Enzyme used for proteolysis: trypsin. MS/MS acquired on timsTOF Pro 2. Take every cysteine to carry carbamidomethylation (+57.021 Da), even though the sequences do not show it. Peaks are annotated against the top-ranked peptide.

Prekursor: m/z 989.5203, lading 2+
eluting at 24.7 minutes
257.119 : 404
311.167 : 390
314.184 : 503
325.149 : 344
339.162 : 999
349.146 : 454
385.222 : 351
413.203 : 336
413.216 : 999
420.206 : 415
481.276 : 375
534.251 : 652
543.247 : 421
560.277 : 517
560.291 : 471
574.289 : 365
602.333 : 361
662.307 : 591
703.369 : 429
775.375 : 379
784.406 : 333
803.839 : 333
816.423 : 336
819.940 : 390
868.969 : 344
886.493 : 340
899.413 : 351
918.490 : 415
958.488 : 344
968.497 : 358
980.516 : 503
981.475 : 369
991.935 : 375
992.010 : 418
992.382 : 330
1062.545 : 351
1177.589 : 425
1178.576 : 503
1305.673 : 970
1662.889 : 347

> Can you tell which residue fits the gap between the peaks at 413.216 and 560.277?
Spacing 147.061 -> phenylalanine (F), residue mass 147.068.

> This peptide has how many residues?
Residue count: 19.

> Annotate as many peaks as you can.
y4: 420.21
y5 +N: 534.25
y6 +Q: 662.31
y10: 1062.55
y11 +D: 1177.59
y12 +K: 1305.67
b5: 413.22
b6 +F: 560.28
b12^2+: 602.33
y9-NH3: 958.49
b4-NH3: 325.15
b6-NH3: 543.25
a5: 385.22
prec-H2O^2+: 980.52

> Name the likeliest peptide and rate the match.
AGNVAFLKDSTVLQNTDGK (confident, 99%)

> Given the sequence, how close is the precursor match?
The deviation from the calculated m/z of 989.5156 is +4.7 ppm.